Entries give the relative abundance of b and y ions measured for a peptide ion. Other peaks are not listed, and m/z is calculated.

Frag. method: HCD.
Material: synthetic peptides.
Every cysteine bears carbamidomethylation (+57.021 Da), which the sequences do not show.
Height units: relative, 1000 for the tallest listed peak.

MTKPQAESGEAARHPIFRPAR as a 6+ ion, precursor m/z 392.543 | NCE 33
m_z:172.108 RelativeIntensity:30 label:y3²⁺
m_z:175.119 RelativeIntensity:160 label:y1
m_z:216.131 RelativeIntensity:31 label:y5³⁺
m_z:250.159 RelativeIntensity:28 label:y4²⁺
m_z:286.177 RelativeIntensity:200 label:y7³⁺
m_z:323.693 RelativeIntensity:263 label:y5²⁺
m_z:343.209 RelativeIntensity:166 label:y3
m_z:380.235 RelativeIntensity:444 label:y6²⁺
m_z:407.576 RelativeIntensity:91 label:y10³⁺
m_z:428.761 RelativeIntensity:397 label:y7²⁺
m_z:431.255 RelativeIntensity:435 label:y11³⁺
m_z:458.243 RelativeIntensity:48 label:b4
m_z:474.269 RelativeIntensity:154 label:y12³⁺
m_z:493.276 RelativeIntensity:438 label:y13³⁺
m_z:497.291 RelativeIntensity:153 label:y8²⁺
m_z:522.287 RelativeIntensity:1000 label:y14³⁺
m_z:565.301 RelativeIntensity:290 label:y15³⁺
m_z:575.341 RelativeIntensity:40 label:y9²⁺
m_z:588.980 RelativeIntensity:411 label:y16³⁺
m_z:631.666 RelativeIntensity:132 label:y17³⁺
m_z:646.378 RelativeIntensity:50 label:y5
m_z:664.017 RelativeIntensity:40 label:y18³⁺
m_z:782.926 RelativeIntensity:55 label:y14²⁺

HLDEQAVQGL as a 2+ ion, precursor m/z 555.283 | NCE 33
m_z:132.102 RelativeIntensity:210 label:y1
m_z:189.123 RelativeIntensity:240 label:y2
m_z:251.150 RelativeIntensity:138 label:b2
m_z:312.143 RelativeIntensity:78 label:b5²⁺
m_z:317.182 RelativeIntensity:105 label:y3
m_z:347.661 RelativeIntensity:87 label:b6²⁺
m_z:366.177 RelativeIntensity:75 label:b3
m_z:397.196 RelativeIntensity:16 label:b7²⁺
m_z:416.250 RelativeIntensity:10 label:y4
m_z:489.736 RelativeIntensity:29 label:b9²⁺
m_z:495.220 RelativeIntensity:110 label:b4
m_z:623.278 RelativeIntensity:376 label:b5
m_z:694.315 RelativeIntensity:1000 label:b6
m_z:793.384 RelativeIntensity:381 label:b7
m_z:921.442 RelativeIntensity:87 label:b8
m_z:978.464 RelativeIntensity:43 label:b9

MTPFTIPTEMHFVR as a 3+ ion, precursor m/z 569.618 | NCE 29
m_z:175.119 RelativeIntensity:52 label:y1
m_z:233.095 RelativeIntensity:183 label:b2
m_z:274.187 RelativeIntensity:14 label:y2
m_z:279.661 RelativeIntensity:53 label:y4²⁺
m_z:345.181 RelativeIntensity:48 label:y5²⁺
m_z:409.703 RelativeIntensity:12 label:y6²⁺
m_z:421.256 RelativeIntensity:80 label:y3
m_z:460.226 RelativeIntensity:8 label:y7²⁺
m_z:508.753 RelativeIntensity:1000 label:y8²⁺
m_z:558.315 RelativeIntensity:115 label:y4
m_z:565.295 RelativeIntensity:142 label:y9²⁺
m_z:615.819 RelativeIntensity:125 label:y10²⁺
m_z:689.353 RelativeIntensity:174 label:y11²⁺
m_z:689.355 RelativeIntensity:174 label:y5
m_z:737.879 RelativeIntensity:77 label:y12²⁺
m_z:818.398 RelativeIntensity:54 label:y6
m_z:919.445 RelativeIntensity:66 label:y7
m_z:1016.498 RelativeIntensity:833 label:y8
m_z:1018.491 RelativeIntensity:143 label:b9
m_z:1129.582 RelativeIntensity:50 label:y9
m_z:1230.630 RelativeIntensity:73 label:y10
m_z:1377.698 RelativeIntensity:9 label:y11

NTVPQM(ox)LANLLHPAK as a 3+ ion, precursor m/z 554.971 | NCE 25
m_z:147.113 RelativeIntensity:10 label:y1
m_z:216.098 RelativeIntensity:133 label:b2
m_z:315.166 RelativeIntensity:57 label:b3
m_z:315.203 RelativeIntensity:68 label:y3
m_z:339.719 RelativeIntensity:3 label:y6²⁺
m_z:396.740 RelativeIntensity:5 label:y7²⁺
m_z:452.262 RelativeIntensity:29 label:y4
m_z:562.318 RelativeIntensity:11 label:y10²⁺
m_z:565.346 RelativeIntensity:24 label:y5
m_z:626.348 RelativeIntensity:17 label:y11²⁺
m_z:674.874 RelativeIntensity:1000 label:y12²⁺
m_z:678.430 RelativeIntensity:15 label:y6
m_z:687.313 RelativeIntensity:5 label:b6
m_z:724.408 RelativeIntensity:263 label:y13²⁺
m_z:758.901 RelativeIntensity:4 label:b14²⁺
m_z:774.932 RelativeIntensity:18 label:y14²⁺
m_z:792.473 RelativeIntensity:52 label:y7
m_z:863.510 RelativeIntensity:32 label:y8
m_z:976.594 RelativeIntensity:14 label:y9
m_z:1123.629 RelativeIntensity:18 label:y10

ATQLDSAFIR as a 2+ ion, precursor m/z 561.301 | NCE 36
m_z:173.092 RelativeIntensity:115 label:b2
m_z:175.119 RelativeIntensity:233 label:y1
m_z:288.203 RelativeIntensity:90 label:y2
m_z:297.174 RelativeIntensity:3 label:y5²⁺
m_z:301.151 RelativeIntensity:69 label:b3
m_z:414.235 RelativeIntensity:15 label:b4
m_z:435.271 RelativeIntensity:208 label:y3
m_z:506.309 RelativeIntensity:193 label:y4
m_z:529.262 RelativeIntensity:3 label:b5
m_z:593.341 RelativeIntensity:788 label:y5
m_z:616.294 RelativeIntensity:3 label:b6
m_z:708.367 RelativeIntensity:1000 label:y6
m_z:821.452 RelativeIntensity:819 label:y7
m_z:949.510 RelativeIntensity:272 label:y8
m_z:1050.558 RelativeIntensity:11 label:y9

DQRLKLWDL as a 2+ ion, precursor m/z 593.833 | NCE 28
m_z:132.102 RelativeIntensity:54 label:y1
m_z:244.093 RelativeIntensity:24 label:b2
m_z:247.129 RelativeIntensity:95 label:y2
m_z:377.732 RelativeIntensity:64 label:b6²⁺
m_z:433.208 RelativeIntensity:109 label:y3
m_z:470.772 RelativeIntensity:516 label:b7²⁺
m_z:513.278 RelativeIntensity:66 label:b4
m_z:528.285 RelativeIntensity:802 label:b8²⁺
m_z:536.319 RelativeIntensity:1000 label:y8²⁺
m_z:546.292 RelativeIntensity:38 label:y4
m_z:641.373 RelativeIntensity:239 label:b5
m_z:754.457 RelativeIntensity:304 label:b6
m_z:940.536 RelativeIntensity:103 label:b7

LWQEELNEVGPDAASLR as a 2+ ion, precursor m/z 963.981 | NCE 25
m_z:175.119 RelativeIntensity:62 label:y1
m_z:288.203 RelativeIntensity:29 label:y2
m_z:300.171 RelativeIntensity:130 label:b2
m_z:375.235 RelativeIntensity:119 label:y3
m_z:428.229 RelativeIntensity:103 label:b3
m_z:446.272 RelativeIntensity:68 label:y4
m_z:517.309 RelativeIntensity:83 label:y5
m_z:557.272 RelativeIntensity:76 label:b4
m_z:632.336 RelativeIntensity:14 label:y6
m_z:686.314 RelativeIntensity:117 label:b5
m_z:729.389 RelativeIntensity:262 label:y7
m_z:786.410 RelativeIntensity:1000 label:y8
m_z:799.398 RelativeIntensity:106 label:b6
m_z:814.400 RelativeIntensity:101 label:y15²⁺
m_z:885.479 RelativeIntensity:343 label:y9
m_z:907.439 RelativeIntensity:26 label:y16²⁺
m_z:913.441 RelativeIntensity:43 label:b7
m_z:1014.521 RelativeIntensity:171 label:y10
m_z:1042.484 RelativeIntensity:141 label:b8
m_z:1128.564 RelativeIntensity:346 label:y11
m_z:1141.552 RelativeIntensity:146 label:b9
m_z:1198.574 RelativeIntensity:45 label:b10
m_z:1241.648 RelativeIntensity:186 label:y12
m_z:1370.691 RelativeIntensity:114 label:y13
m_z:1481.691 RelativeIntensity:20 label:b13
m_z:1499.734 RelativeIntensity:141 label:y14
m_z:1552.728 RelativeIntensity:15 label:b14
m_z:1627.792 RelativeIntensity:66 label:y15
m_z:1752.844 RelativeIntensity:8 label:b16

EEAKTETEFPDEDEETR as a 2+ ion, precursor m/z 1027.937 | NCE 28
m_z:175.119 RelativeIntensity:40 label:y1
m_z:259.092 RelativeIntensity:61 label:b2
m_z:276.167 RelativeIntensity:158 label:y2
m_z:330.130 RelativeIntensity:80 label:b3
m_z:405.209 RelativeIntensity:50 label:y3
m_z:458.225 RelativeIntensity:120 label:b4
m_z:534.252 RelativeIntensity:185 label:y4
m_z:559.272 RelativeIntensity:154 label:b5
m_z:649.279 RelativeIntensity:72 label:y5
m_z:688.315 RelativeIntensity:191 label:b6
m_z:778.321 RelativeIntensity:189 label:y6
m_z:789.362 RelativeIntensity:128 label:b7
m_z:863.376 RelativeIntensity:257 label:y14²⁺
m_z:893.348 RelativeIntensity:56 label:y7
m_z:898.895 RelativeIntensity:489 label:y15²⁺
m_z:918.405 RelativeIntensity:182 label:b8
m_z:963.416 RelativeIntensity:63 label:y16²⁺
m_z:990.401 RelativeIntensity:1000 label:y8
m_z:1065.474 RelativeIntensity:264 label:b9
m_z:1137.469 RelativeIntensity:496 label:y9
m_z:1266.512 RelativeIntensity:178 label:y10
m_z:1277.553 RelativeIntensity:54 label:b11
m_z:1367.560 RelativeIntensity:294 label:y11
m_z:1496.602 RelativeIntensity:166 label:y12
m_z:1521.623 RelativeIntensity:46 label:b13
m_z:1597.650 RelativeIntensity:232 label:y13

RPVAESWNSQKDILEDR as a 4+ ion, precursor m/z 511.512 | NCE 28
m_z:175.119 RelativeIntensity:425 label:y1
m_z:254.161 RelativeIntensity:203 label:b2
m_z:266.640 RelativeIntensity:85 label:y4²⁺
m_z:277.158 RelativeIntensity:55 label:b5²⁺
m_z:290.146 RelativeIntensity:270 label:y2
m_z:320.674 RelativeIntensity:92 label:b6²⁺
m_z:353.230 RelativeIntensity:402 label:b3
m_z:413.714 RelativeIntensity:70 label:b7²⁺
m_z:419.188 RelativeIntensity:1000 label:y3
m_z:424.267 RelativeIntensity:544 label:b4
m_z:444.743 RelativeIntensity:63 label:y7²⁺
m_z:470.735 RelativeIntensity:78 label:b8²⁺
m_z:508.772 RelativeIntensity:122 label:y8²⁺
m_z:532.273 RelativeIntensity:749 label:y4
m_z:552.288 RelativeIntensity:452 label:y9²⁺
m_z:553.309 RelativeIntensity:761 label:b5
m_z:578.281 RelativeIntensity:269 label:b10²⁺
m_z:609.310 RelativeIntensity:823 label:y10²⁺
m_z:640.341 RelativeIntensity:845 label:b6
m_z:645.357 RelativeIntensity:187 label:y5
m_z:699.842 RelativeIntensity:426 label:b12²⁺
m_z:702.349 RelativeIntensity:214 label:y11²⁺
m_z:745.865 RelativeIntensity:235 label:y12²⁺
m_z:756.384 RelativeIntensity:138 label:b13²⁺
m_z:760.384 RelativeIntensity:217 label:y6
m_z:826.421 RelativeIntensity:120 label:b7
m_z:888.479 RelativeIntensity:153 label:y7

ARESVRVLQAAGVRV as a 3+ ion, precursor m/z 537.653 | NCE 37
m_z:118.086 RelativeIntensity:91 label:y1
m_z:228.146 RelativeIntensity:123 label:b2
m_z:251.161 RelativeIntensity:23 label:y5²⁺
m_z:274.187 RelativeIntensity:60 label:y2
m_z:350.198 RelativeIntensity:430 label:b6²⁺
m_z:357.188 RelativeIntensity:60 label:b3
m_z:373.256 RelativeIntensity:26 label:y3
m_z:399.733 RelativeIntensity:65 label:b7²⁺
m_z:430.277 RelativeIntensity:213 label:y4
m_z:444.220 RelativeIntensity:95 label:b4
m_z:456.275 RelativeIntensity:105 label:b8²⁺
m_z:456.785 RelativeIntensity:31 label:y9²⁺
m_z:501.314 RelativeIntensity:407 label:y5
m_z:520.304 RelativeIntensity:209 label:b9²⁺
m_z:534.835 RelativeIntensity:97 label:y10²⁺
m_z:543.289 RelativeIntensity:146 label:b5
m_z:555.823 RelativeIntensity:277 label:b10²⁺
m_z:572.352 RelativeIntensity:628 label:y6
m_z:584.370 RelativeIntensity:32 label:y11²⁺
m_z:591.341 RelativeIntensity:211 label:b11²⁺
m_z:619.852 RelativeIntensity:1000 label:b12²⁺
m_z:627.886 RelativeIntensity:331 label:y12²⁺
m_z:669.386 RelativeIntensity:388 label:b13²⁺
m_z:692.407 RelativeIntensity:646 label:y13²⁺
m_z:700.410 RelativeIntensity:455 label:y7
m_z:813.494 RelativeIntensity:252 label:y8
m_z:912.562 RelativeIntensity:114 label:y9

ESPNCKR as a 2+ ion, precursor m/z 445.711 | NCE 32
m_z:175.119 RelativeIntensity:251 label:y1
m_z:217.082 RelativeIntensity:76 label:b2
m_z:303.214 RelativeIntensity:76 label:y2
m_z:337.674 RelativeIntensity:1000 label:y5²⁺
m_z:381.190 RelativeIntensity:164 label:y6²⁺
m_z:463.245 RelativeIntensity:177 label:y3
m_z:577.287 RelativeIntensity:427 label:y4
m_z:674.340 RelativeIntensity:485 label:y5

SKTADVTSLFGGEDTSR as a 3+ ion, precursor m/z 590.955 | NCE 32
m_z:175.119 RelativeIntensity:66 label:y1
m_z:216.134 RelativeIntensity:55 label:b2
m_z:262.151 RelativeIntensity:32 label:y2
m_z:363.199 RelativeIntensity:172 label:y3
m_z:434.693 RelativeIntensity:68 label:y8²⁺
m_z:478.226 RelativeIntensity:167 label:y4
m_z:503.246 RelativeIntensity:76 label:b5
m_z:602.314 RelativeIntensity:71 label:b6
m_z:607.268 RelativeIntensity:81 label:y5
m_z:664.290 RelativeIntensity:299 label:y6
m_z:703.362 RelativeIntensity:34 label:b7
m_z:721.311 RelativeIntensity:1000 label:y7
m_z:790.394 RelativeIntensity:156 label:b8
m_z:868.380 RelativeIntensity:494 label:y8
m_z:903.478 RelativeIntensity:148 label:b9
m_z:981.464 RelativeIntensity:40 label:y9
m_z:1068.496 RelativeIntensity:41 label:y10

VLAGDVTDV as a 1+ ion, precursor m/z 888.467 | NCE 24
m_z:213.160 RelativeIntensity:101 label:b2
m_z:284.197 RelativeIntensity:68 label:b3
m_z:334.161 RelativeIntensity:125 label:y3
m_z:341.218 RelativeIntensity:18 label:b4
m_z:433.229 RelativeIntensity:62 label:y4
m_z:456.245 RelativeIntensity:576 label:b5
m_z:548.256 RelativeIntensity:45 label:y5
m_z:555.314 RelativeIntensity:1000 label:b6
m_z:605.278 RelativeIntensity:159 label:y6
m_z:656.361 RelativeIntensity:517 label:b7
m_z:676.315 RelativeIntensity:511 label:y7
m_z:771.388 RelativeIntensity:822 label:b8
m_z:789.399 RelativeIntensity:78 label:y8